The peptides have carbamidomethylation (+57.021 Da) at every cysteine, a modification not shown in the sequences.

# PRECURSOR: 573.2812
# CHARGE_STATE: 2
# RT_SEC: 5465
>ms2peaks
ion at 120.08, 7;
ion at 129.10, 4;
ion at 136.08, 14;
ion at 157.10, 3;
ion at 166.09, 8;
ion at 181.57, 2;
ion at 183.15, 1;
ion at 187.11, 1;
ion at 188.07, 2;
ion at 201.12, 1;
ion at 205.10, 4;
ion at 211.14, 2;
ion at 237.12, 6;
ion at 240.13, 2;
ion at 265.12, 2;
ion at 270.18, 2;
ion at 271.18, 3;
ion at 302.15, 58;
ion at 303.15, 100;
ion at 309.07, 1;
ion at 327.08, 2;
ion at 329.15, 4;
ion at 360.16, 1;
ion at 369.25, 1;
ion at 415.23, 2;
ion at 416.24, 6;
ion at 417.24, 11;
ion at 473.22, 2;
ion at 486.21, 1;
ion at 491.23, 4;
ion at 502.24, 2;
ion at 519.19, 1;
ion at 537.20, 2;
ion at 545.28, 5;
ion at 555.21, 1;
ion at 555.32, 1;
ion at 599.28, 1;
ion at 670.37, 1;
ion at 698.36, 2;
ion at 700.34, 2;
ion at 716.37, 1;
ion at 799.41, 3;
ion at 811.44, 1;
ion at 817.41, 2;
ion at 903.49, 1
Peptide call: EKMDLVTYF
Assignment confidence: 0.80
Alternative assignments: something else, probability 0.20
Measured neutral mass: 1144.548 Da
Fragment ions: 120.08 [imm(F)], 136.08 [imm(Y)], 166.09 [y1], 240.13 [b2-H2O], 329.15 [y2], 486.21 [b4-H2O], 599.28 [b5-H2O], 698.36 [b6-H2O], 716.37 [b6], 799.41 [b7-H2O], 817.41 [b7]

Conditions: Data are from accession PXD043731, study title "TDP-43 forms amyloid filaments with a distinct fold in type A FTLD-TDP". Sampled organism(s): Homo sapiens. Proteins were cut into peptides with chymotrypsin. Spectra from Orbitrap Eclipse, fragmentation method HCD.